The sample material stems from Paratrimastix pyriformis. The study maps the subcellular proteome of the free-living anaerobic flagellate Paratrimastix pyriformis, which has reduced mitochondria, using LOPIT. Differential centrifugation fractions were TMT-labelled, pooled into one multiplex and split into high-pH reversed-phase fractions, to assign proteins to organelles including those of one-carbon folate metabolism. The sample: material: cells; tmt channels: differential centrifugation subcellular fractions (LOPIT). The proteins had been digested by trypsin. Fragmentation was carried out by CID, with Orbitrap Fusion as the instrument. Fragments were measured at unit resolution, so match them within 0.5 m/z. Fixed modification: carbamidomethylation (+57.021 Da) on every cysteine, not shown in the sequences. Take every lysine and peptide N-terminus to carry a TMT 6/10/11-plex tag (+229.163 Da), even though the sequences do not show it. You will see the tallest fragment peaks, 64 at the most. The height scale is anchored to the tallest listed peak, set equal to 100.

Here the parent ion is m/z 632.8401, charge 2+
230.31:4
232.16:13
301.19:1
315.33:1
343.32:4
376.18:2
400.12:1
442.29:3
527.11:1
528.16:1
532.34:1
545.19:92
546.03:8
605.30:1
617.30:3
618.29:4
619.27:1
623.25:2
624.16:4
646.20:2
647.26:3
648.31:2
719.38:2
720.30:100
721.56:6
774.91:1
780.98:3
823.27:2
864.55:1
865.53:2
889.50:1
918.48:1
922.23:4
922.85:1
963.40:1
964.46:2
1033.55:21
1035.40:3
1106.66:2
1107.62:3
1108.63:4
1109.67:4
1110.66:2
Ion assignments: y2 = 232.16, y5 = 545.19, y8 = 922.23, b1 = 343.32, b2 = 442.29, b4 = 720.30, b7 = 1033.55, y5 iso1 = 546.03
ID: LVYDPTDGR
Reliability: very strong
Modified residues: only the fixed ones
Formula: C53[13C]4H90N13[15N]O18
Calculated mass: 1263.6662 Da
Mass error: -0.4 ppm
Matched intensity: 76%
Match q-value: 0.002
Stretches of unproven order: Y3-D4, P5-D7, G8-R9